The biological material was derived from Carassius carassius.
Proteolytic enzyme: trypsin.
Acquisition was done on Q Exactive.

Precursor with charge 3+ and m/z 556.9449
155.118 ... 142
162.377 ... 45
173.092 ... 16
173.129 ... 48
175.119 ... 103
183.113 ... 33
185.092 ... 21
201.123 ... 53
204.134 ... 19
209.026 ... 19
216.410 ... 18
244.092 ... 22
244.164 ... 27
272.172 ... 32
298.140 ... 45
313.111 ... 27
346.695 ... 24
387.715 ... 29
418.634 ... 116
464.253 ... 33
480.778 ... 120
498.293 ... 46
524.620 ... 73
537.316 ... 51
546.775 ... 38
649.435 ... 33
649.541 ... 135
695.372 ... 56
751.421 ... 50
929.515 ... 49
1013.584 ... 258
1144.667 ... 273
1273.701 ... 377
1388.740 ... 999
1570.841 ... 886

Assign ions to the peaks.
175.119 is y1, 183.113 is b2-H3PO4, 298.140 is b3-H3PO4, 480.778 is y7 2+, 537.316 is y8 2+, 751.421 is y12 2+, 1144.667 is y9, 1273.701 is y10, 1388.740 is y11

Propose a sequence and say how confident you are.
S(ph)IDEALHREHILR
Estimated confidence: 0.99
Could also be: none in contention

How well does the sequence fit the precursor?
By calculation the m/z is 556.9454, which means an error of -1.0 ppm.

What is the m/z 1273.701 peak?
The peak at m/z 1273.701 comes from y10, that is, the last 10 residues (EALHREHILR), charge 1+.